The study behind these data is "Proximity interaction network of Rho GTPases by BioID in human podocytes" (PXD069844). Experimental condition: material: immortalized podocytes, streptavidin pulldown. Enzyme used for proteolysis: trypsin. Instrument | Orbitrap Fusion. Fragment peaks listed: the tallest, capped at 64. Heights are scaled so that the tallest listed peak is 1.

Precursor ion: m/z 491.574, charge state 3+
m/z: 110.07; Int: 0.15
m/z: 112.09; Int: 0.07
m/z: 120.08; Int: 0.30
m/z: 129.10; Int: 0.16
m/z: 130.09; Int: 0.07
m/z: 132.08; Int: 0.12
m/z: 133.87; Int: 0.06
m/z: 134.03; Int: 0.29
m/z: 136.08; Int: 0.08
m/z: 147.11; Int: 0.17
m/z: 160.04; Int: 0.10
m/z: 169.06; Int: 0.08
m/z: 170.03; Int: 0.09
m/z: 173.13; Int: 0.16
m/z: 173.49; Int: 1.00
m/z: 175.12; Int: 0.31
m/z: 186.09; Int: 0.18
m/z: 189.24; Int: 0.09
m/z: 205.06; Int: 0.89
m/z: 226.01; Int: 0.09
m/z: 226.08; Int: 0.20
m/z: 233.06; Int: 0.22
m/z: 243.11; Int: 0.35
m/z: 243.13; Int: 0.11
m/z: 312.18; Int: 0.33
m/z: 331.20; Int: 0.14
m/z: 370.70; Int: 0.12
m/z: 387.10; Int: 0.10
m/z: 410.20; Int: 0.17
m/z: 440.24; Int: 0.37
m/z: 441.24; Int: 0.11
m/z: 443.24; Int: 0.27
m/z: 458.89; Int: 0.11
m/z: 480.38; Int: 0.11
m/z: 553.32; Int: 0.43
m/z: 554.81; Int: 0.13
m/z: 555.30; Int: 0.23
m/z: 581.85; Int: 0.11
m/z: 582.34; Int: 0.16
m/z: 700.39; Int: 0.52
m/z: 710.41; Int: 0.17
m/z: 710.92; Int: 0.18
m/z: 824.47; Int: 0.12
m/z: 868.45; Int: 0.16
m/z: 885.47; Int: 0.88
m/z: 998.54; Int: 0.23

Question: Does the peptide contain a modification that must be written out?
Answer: The answer is yes: carboxymethylation on C2.

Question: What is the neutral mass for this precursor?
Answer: By the relation M = (m/z − 1.00728) × 3, M is 1471.700 Da.

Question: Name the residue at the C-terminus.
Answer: Arginine, symbol R.

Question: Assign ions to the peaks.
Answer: y1 175.12; y2 312.18; y3 440.24; y4 553.32; y5 700.39; y7 885.47; y7(2+) 443.24; y8 998.54; b2 233.06; y7-NH3 868.45; y9-NH3(2+) 555.30; a2 205.06; internal GQ 186.09; internal NQ 243.11; immonium H 110.07; immonium R-NH3 112.09; immonium F 120.08

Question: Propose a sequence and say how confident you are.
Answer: AC(+58.01)NQLGQFLQHR
Chance of being right: 0.99

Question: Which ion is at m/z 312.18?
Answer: The m/z 312.18 peak is y2, meaning the last 2 residues (HR), charge 1+.

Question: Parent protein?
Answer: AP-2 complex subunit alpha-1 (AP2A1, O95782), residues 330 to 341 (not unique: other genes encoding it, 1).